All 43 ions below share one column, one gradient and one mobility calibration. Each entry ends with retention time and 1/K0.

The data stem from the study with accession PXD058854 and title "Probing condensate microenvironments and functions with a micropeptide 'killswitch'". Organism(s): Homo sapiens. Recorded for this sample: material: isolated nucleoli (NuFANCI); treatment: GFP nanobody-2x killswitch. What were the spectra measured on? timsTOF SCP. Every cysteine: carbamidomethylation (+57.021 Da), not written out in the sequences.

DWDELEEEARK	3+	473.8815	29.3	0.769
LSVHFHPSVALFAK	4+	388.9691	39.5	0.768
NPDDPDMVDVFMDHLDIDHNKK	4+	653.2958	48.1	0.874
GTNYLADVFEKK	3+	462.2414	37.9	0.754
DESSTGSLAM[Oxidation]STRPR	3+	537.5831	14.6	0.818
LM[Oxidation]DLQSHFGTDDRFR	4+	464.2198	28.0	0.807
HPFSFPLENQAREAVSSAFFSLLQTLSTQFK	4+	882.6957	64.3	1.133
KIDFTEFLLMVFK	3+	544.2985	63.7	0.828
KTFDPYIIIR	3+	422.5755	38.8	0.747
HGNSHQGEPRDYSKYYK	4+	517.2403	12.6	0.791
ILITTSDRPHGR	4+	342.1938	16.5	0.673
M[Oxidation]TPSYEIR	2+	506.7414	19.1	0.839
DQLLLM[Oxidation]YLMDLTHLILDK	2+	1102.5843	64.9	1.352
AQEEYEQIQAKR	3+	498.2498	15.4	0.760
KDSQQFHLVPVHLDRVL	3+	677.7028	41.8	0.848
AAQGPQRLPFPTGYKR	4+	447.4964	27.2	0.773
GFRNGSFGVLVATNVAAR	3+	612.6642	39.1	0.915
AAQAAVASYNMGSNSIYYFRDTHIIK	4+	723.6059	41.3	0.951
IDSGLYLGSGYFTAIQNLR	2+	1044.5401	55.2	1.203
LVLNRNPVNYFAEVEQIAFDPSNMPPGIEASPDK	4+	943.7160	61.2	1.032
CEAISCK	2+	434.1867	16.1	0.761
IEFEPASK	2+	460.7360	21.8	0.776
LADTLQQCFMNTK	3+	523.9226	31.6	0.756
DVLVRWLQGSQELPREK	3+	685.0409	41.2	0.933
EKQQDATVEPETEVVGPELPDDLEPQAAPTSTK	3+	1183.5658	40.6	1.116
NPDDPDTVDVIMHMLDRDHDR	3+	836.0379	49.7	0.994
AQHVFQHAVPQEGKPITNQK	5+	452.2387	17.7	0.769
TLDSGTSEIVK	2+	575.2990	21.4	0.867
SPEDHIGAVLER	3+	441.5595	27.0	0.726
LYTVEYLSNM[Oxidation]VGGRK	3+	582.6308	42.8	0.836
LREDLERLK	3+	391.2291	18.2	0.690
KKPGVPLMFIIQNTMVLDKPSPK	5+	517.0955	50.5	0.815
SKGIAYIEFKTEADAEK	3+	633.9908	29.2	0.898
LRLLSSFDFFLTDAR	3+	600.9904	58.2	0.841
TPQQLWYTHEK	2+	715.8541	24.0	1.006
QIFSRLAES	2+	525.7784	28.8	0.844
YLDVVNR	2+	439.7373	23.0	0.795
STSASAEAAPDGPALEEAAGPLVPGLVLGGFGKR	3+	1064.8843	55.3	1.275
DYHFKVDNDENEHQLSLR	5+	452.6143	27.8	0.773
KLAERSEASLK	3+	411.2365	11.5	0.745
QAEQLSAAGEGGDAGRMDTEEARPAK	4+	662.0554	18.6	0.911
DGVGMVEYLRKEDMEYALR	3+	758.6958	43.6	0.991
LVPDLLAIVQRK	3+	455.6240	48.6	0.785